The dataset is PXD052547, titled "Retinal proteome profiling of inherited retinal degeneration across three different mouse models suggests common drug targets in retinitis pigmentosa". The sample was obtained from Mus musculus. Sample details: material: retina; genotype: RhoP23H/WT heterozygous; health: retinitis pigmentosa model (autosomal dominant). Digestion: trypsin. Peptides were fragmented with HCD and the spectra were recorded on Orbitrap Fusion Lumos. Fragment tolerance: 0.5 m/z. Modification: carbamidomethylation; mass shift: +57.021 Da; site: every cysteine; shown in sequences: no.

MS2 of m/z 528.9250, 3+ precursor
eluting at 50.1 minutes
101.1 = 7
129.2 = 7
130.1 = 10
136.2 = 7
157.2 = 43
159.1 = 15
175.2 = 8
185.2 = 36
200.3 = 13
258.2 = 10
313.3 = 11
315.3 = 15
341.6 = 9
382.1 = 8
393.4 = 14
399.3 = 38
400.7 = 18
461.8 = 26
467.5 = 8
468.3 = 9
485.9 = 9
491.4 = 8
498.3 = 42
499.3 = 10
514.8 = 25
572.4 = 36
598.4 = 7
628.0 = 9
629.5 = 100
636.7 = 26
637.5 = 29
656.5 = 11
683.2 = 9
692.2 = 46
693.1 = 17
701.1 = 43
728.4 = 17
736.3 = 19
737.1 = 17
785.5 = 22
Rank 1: LAQEN[Deamidated]GWGVMVSHR
Reliability: probable
Modifications: deamidation on N5
Precursor error: +1.1 ppm
Bonds covered: 12 of 13
Source protein: Gamma-enolase (Eno2, P17183)
Residues: 359-372
Organism: Mus musculus
Marked peaks: [(629.5, "y5"), (701.1, "y12++"), (498.3, "y4"), (399.3, "y3"), (572.4, "y10++"), (185.2, "b2"), (637.5, "b12++"), (514.8, "y9++"), (785.5, "y7"), (736.3, "y13++"), (400.7, "b7++"), (728.4, "y6"), (315.3, "y5++"), (159.1, "W immonium"), (393.4, "y7++"), (200.3, "y3++"), (313.3, "b3"), (499.3, "y4 isotope"), (628.0, "y11-H2O++"), (175.2, "y1"), (491.4, "y13+++"), (382.1, "y10+++")]